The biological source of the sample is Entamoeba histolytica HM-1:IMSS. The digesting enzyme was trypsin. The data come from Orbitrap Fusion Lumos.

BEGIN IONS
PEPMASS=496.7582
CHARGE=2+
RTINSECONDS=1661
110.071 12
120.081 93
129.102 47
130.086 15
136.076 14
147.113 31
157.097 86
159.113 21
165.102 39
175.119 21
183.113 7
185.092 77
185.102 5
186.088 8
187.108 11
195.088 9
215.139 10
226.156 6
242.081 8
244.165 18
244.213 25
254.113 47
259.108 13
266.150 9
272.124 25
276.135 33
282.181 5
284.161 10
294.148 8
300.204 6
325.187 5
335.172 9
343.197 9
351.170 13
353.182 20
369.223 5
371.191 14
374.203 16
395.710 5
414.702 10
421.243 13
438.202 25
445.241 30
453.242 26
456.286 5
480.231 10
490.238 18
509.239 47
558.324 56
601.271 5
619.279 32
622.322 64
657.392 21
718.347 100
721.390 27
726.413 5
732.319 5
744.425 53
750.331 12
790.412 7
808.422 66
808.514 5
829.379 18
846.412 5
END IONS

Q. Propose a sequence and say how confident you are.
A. SPSVIASGM(ox)K
Match confidence: firm, 99%

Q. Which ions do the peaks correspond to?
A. 129.102 [y1-H2O]; 130.086 [y1-NH3]; 147.113 [y1]; 157.097 [a2]; 159.113 [internal-SV-CO]; 185.092 [b2]; 187.108 [internal-SV]; 254.113 [b3-H2O]; 266.150 [internal-PSV-H2O]; 272.124 [b3]; 284.161 [internal-PSV]; 294.148 [y2]; 343.197 [a4]; 351.170 [y3]; 353.182 [b4-H2O]; 371.191 [b4]; 374.203 [y4-CH4SO]; 395.710 [y8-H2O++]; 421.243 [y9-CH4SO++]; 438.202 [y4]; 445.241 [y5-CH4SO]; 453.242 [y9++]; 509.239 [y5]; 558.324 [y6-CH4SO]; 622.322 [y6]; 657.392 [y7-CH4SO]; 721.390 [y7]; 744.425 [y8-CH4SO]; 790.412 [y8-H2O]; 808.422 [y8]

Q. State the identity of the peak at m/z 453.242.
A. Peak m/z 453.242 -> y9++: the last 9 residues (PSVIASGMK), charge 2+.

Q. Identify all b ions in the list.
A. b2, b3 and b4.

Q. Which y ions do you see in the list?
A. y1, y2, y3, y4, y5, y6, y7, y8 and y9.

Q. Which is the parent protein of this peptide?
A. Serine-threonine-isoleucine rich protein, putative (EHI_012330, C4LTM6), residues 1071 to 1080.